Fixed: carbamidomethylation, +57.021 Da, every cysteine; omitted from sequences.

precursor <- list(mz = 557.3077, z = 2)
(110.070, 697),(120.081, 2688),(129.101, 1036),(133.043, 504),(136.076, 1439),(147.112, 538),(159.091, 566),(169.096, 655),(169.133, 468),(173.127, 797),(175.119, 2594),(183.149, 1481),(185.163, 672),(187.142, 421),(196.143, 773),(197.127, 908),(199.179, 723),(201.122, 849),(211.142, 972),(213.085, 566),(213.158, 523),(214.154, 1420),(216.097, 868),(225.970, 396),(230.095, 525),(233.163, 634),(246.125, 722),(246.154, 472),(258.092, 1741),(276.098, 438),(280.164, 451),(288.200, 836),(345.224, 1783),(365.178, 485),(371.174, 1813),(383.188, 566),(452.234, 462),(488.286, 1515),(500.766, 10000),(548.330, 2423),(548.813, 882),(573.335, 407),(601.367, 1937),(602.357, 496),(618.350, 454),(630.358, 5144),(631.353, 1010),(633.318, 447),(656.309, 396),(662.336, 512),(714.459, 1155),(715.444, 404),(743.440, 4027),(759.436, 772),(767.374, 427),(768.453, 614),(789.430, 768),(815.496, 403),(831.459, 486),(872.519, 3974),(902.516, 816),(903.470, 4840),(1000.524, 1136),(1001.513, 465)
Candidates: {"LPCLGGLLDR": 0.99}
Modified residues: only the fixed ones; Elemental formula: C48H84N14O14S; Precursor error: -0.3 ppm; Share of listed intensity explained: 45%; Species: Scophthalmus maximus; Order not shown by the fragments: G6-D9
Ions assigned: y1 at 175.119, y5 at 573.335, y6 at 630.358, y7 at 743.440, y8 at 903.470, y8 2+ at 452.234, y9 at 1000.524, y9 2+ at 500.766, b2 at 211.142, b3 at 371.174, a2 at 183.149, internal-PC-CO at 230.095, internal-PC at 258.092, immonium C(cam) at 133.043

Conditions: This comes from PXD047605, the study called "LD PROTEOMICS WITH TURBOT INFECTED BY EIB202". The sample material stems from Scophthalmus maximus. Conditions of this sample: material: liver lipid droplets; time: 48 hours post-injection; treatment: PBS injection (control). Cleavage enzyme: trypsin. Spectra from Q Exactive HF, fragmentation method HCD.